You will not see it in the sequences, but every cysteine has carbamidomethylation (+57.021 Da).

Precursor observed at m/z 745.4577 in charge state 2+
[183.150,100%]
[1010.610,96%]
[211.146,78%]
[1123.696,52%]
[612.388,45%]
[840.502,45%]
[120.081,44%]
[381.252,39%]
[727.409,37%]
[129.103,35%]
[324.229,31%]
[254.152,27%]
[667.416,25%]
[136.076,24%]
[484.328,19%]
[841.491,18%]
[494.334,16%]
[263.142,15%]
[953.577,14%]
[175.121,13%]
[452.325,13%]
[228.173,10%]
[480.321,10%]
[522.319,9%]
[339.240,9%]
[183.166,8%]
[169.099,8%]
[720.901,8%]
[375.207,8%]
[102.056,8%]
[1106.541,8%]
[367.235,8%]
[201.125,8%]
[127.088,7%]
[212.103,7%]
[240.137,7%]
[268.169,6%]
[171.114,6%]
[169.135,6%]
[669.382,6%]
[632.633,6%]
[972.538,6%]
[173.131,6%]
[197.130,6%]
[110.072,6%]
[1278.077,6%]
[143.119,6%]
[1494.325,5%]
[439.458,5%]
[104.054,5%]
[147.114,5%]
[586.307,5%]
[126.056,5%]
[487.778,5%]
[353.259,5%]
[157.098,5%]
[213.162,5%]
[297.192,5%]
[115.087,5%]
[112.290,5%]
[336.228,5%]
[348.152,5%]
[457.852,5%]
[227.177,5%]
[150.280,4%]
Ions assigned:
y1 +R 175.121
y4 +PVL 484.328
y5 +Q 612.388
y6 +D 727.409
y7 +I 840.502
y8 +I 953.577
y9 +G 1010.610
y10 +L 1123.696
y12 2+ +PI 667.416
b2 +GV 157.098
b3 +P 254.152
b4 +I 367.235
b5 +L 480.321
a2 129.103
a4 339.240
a5 452.325
internal-LG-CO 143.119
internal-VP-CO 169.135
internal-LG 171.114
internal-PI-CO 183.150
internal-VP 197.130
internal-PI 211.146
internal-VL 213.162
internal-IL 227.177
internal-PIL 324.229
internal-PILG 381.252
internal-PILGI 494.334
Shortlist: {"GVPILGIIDQPVLR": "very high"}
Modifications: none
Calculated mass: 1488.9028 Da
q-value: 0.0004
Observed mass: 1488.901 Da
Residues the ladder does not order: G1-V2, P11-L13

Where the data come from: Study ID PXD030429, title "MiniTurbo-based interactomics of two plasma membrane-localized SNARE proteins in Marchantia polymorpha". Source species: Marchantia polymorpha. The protein sample was treated with trypsin for digestion. Note that the data were acquired on Q Exactive with HCD fragmentation.